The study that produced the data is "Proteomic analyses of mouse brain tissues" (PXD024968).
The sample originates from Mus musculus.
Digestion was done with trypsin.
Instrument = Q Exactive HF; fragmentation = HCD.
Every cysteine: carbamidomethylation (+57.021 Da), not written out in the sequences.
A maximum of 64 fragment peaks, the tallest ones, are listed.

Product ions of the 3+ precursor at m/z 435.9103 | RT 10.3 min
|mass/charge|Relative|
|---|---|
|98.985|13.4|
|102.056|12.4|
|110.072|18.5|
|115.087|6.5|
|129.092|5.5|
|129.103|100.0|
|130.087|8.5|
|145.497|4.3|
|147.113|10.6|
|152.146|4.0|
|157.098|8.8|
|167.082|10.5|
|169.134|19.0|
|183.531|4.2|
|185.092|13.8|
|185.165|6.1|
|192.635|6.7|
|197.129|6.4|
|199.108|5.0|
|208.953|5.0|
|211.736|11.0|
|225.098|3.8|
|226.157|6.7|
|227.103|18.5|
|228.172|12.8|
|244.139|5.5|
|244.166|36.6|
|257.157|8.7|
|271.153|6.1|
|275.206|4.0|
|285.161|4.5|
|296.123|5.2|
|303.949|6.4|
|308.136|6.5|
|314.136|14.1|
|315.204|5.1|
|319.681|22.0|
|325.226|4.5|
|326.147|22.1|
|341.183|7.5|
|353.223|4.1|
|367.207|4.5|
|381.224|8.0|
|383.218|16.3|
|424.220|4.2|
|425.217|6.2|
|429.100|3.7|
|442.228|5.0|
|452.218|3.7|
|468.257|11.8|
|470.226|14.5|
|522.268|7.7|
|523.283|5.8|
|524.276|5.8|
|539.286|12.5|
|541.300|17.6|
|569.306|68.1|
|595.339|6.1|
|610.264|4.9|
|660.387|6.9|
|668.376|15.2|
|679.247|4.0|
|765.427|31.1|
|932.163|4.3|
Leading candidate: VKSPEPVTSHPK (very high, 99%)
Modified residues: none; Elemental formula: C58H96N16O18; Theoretical neutral mass: 1304.7089 Da; Matched intensity: 75%; Bond coverage: 9 of 11; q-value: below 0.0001; Organism: Mus musculus; Stretches of unproven order: V1-K2, P4-E5
Matched peaks: y1-H2O at 129.103, y5 at 569.306, y2 at 244.166, y7 at 765.427, int TSH at 326.147, b6^2+ at 319.681, int PV-CO at 169.134, H immonium at 110.072, int PE at 227.103, b5 at 541.300, y7^2+ at 383.218, y6 at 668.376, int SPE at 314.136, int SP at 185.092, b2 at 228.172, E immonium at 102.056, y4 at 468.257, y1 at 147.113, int SP-H2O at 167.082, int SP-CO at 157.098, y1-NH3 at 130.087, y3 at 381.224, int PVTSH at 522.268, y2-H2O at 226.157, int TSH-H2O at 308.136, int PV at 197.129, int VTSH at 425.217, b5^2+ at 271.153, b5-NH3 at 524.276, int SPE-H2O at 296.123, b3 at 315.204, int KSPE at 442.228, int PE-CO at 199.108, int SH at 225.098